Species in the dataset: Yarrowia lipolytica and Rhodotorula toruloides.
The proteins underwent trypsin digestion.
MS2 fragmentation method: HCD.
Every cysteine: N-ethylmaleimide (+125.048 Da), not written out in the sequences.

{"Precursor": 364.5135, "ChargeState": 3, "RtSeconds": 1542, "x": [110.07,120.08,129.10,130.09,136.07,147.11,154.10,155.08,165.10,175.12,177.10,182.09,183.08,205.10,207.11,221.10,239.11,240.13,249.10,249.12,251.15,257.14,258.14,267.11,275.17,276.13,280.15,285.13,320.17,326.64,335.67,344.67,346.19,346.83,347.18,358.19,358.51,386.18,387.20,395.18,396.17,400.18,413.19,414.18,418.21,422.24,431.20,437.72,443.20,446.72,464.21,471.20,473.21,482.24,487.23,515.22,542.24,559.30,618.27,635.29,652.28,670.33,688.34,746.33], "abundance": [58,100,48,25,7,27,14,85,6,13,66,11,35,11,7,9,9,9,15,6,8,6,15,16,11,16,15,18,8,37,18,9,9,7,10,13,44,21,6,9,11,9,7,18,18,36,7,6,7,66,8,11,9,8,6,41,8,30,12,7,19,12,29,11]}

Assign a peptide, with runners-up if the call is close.
QAGFEHFQK
Posterior probability: 0.99

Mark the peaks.
110.07	immonium H
120.08	immonium F
129.10	y1-H2O
130.09	y1-NH3
147.11	y1
177.10	int GF-CO
182.09	b2-H2O
183.08	b2-NH3
205.10	int GF
239.11	b3-H2O
249.10	int EH-H2O
257.14	int HF-CO
258.14	y2-NH3
267.11	int EH
275.17	y2
276.13	int FQ
280.15	y4^2
285.13	int HF
326.64	b6-H2O^2
335.67	y5-H2O^2
344.67	y5^2
358.51	parent-H2O^3
386.18	b4-H2O
396.17	int FEH-H2O
413.19	int HFQ
414.18	int FEH
418.21	y6^2
422.24	y3
437.72	y7-H2O^2
446.72	y7^2
464.21	b8-H2O^2
471.20	int GFEH
473.21	b8^2
482.24	y8^2
515.22	b5-H2O
542.24	int EHFQ
559.30	y4
652.28	b6-H2O
670.33	y5-H2O
688.34	y5

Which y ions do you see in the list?
y1, y2, y3, y4, y5, y6, y7 and y8.